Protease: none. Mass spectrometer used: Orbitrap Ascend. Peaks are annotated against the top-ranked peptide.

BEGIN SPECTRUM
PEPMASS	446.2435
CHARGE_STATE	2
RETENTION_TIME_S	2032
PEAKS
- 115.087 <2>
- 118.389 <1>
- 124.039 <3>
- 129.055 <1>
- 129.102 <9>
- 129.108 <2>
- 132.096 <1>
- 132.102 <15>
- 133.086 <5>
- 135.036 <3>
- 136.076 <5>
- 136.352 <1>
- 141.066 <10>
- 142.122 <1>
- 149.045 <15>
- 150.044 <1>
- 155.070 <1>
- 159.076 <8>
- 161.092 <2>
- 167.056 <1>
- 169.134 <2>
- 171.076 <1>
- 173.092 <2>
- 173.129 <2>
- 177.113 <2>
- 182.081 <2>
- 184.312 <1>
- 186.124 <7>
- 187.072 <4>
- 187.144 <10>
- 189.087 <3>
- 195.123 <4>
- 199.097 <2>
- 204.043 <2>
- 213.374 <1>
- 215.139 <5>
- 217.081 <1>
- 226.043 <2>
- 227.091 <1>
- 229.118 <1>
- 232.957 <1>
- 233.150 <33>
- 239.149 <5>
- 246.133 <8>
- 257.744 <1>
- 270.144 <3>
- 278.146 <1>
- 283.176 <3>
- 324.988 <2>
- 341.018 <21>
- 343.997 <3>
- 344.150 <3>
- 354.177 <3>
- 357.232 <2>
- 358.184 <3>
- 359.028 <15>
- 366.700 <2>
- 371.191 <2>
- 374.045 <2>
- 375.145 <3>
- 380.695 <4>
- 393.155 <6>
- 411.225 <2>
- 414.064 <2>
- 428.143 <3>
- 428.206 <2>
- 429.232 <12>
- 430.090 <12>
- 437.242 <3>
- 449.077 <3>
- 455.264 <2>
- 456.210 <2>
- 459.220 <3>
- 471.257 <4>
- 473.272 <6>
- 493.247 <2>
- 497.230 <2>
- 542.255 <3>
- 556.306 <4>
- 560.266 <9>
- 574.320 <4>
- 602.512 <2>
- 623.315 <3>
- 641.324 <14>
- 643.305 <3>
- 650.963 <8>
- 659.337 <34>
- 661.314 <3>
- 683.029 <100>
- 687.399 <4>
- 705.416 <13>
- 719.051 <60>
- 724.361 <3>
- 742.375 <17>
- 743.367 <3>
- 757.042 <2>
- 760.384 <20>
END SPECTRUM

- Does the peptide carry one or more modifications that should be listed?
  None to report.

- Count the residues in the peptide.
  Peptide length = 9 residues.

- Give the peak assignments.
  y1 +I = 132.102, y2 +T = 233.150, y7 = 705.416, b2 +GE = 187.072, b5 +GKS = 459.220, b6 +T = 560.266, b7 +V = 659.337, b8 +T = 760.384, b8++ = 380.695, y2-H2O = 215.139, y7-H2O = 687.399, b4-H2O = 354.177, b6-H2O = 542.255, b7-H2O = 641.324, b8-H2O = 742.375, a2 = 159.076, precursor-H2O++ = 437.242

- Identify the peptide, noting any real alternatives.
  {"GEGKSTVTI": 0.99}

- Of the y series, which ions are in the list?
  y1, y2 and y7.

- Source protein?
  Monofunctional C1-tetrahydrofolate synthase, mitochondrial (MTHFD1L, Q6UB35), residues 426 to 434.

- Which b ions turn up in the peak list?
  b2, b5, b6, b7 and b8.

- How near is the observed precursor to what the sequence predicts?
  Against the calculated m/z of 446.2427, the error is +1.7 ppm.